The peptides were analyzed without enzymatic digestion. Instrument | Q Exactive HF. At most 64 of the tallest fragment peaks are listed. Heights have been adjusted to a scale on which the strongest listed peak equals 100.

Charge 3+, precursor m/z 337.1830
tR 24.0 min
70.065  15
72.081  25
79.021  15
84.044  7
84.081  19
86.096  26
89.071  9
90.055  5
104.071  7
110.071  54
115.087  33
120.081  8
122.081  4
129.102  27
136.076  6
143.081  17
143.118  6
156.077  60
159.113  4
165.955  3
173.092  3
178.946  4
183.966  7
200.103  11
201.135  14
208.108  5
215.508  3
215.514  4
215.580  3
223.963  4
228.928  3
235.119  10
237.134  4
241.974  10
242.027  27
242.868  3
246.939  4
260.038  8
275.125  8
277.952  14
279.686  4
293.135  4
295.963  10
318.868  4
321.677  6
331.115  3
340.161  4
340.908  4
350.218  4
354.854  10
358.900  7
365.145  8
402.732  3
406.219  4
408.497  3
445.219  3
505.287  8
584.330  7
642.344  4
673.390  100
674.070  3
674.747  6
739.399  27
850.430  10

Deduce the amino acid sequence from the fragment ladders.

The precursor appears at m/z 337.1830 with charge 3+; its neutral mass is 1008.527 Da.

y series, reading in from the C-terminus, initial value water plus a proton (19.018):
y1 156.077: +137.059 = H
y2 293.135: +137.058 = H
y3 406.219: +113.084 = L/I
y4 505.287: +99.068 = V
y5 642.344: +137.057 = H
y6 739.399: +97.055 = P
Last y -> MH+ (whole peptide): 270.14 = a mass that would fit N + R

These steps get as far as [gap 270.14]PHVLHH, leaving the gaps open. L is written for L/I.

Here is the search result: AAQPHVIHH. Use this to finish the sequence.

Gap 270.14 -> AAQ (270.133)
Calculated mass 1008.525 Da; observed 1008.527 Da.

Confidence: 0.99
Fragment matches: 156.077 [y1] | 293.135 [y2] | 406.219 [y3] | 505.287 [y4] | 642.344 [y5] | 321.677 [y5^2] | 739.399 [y6] | 143.081 [b2] | 275.125 [y2-H2O] | 850.430 [y7-NH3] | 115.087 [a2] | 350.218 [HVI internal] | 584.330 [PHVIH internal] | 70.065 [Imm-P] | 72.081 [Imm-V] | 84.044 [Imm-Q-NH3] | 86.096 [Imm-L/I] | 110.071 [Imm-H]